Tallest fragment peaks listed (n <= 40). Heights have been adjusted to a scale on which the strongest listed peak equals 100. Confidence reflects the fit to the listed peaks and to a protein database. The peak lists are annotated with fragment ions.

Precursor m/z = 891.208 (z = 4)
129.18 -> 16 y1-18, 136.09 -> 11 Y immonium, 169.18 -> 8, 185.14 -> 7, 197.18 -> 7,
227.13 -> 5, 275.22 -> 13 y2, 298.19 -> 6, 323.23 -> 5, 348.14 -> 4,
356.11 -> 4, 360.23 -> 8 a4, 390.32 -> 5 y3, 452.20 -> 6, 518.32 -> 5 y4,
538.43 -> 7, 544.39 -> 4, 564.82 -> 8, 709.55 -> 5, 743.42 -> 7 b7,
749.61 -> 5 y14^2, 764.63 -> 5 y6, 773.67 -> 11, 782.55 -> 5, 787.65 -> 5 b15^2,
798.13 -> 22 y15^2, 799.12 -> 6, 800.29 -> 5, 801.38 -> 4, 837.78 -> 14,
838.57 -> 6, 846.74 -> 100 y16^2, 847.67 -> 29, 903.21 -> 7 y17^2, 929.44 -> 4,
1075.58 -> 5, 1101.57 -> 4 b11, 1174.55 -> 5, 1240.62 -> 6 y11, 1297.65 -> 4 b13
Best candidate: ATKSPEEGAETPVYLALLPPGAEGPHGQFVQDKK, high
Modifications: none
Explained intensity: 57%
Bond coverage: 13 of 33
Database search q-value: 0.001
Measured neutral mass: 3560.803 Da
Order not shown by the fragments: A1-E7, G8-T11, P12-V13, Y14-L15, A16-L17, G21-E23, G24-Q28, F29-V30

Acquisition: Organism of origin: Rattus norvegicus. Experimental condition: material: cortical neuron lysate; time: 7 days in vitro; extract: GST-14-3-3 epsilon pull-down. Enzyme used for proteolysis: trypsin. Instrument of acquisition: Orbitrap Fusion. Low-resolution MS/MS; allow 0.5 m/z on fragment masses.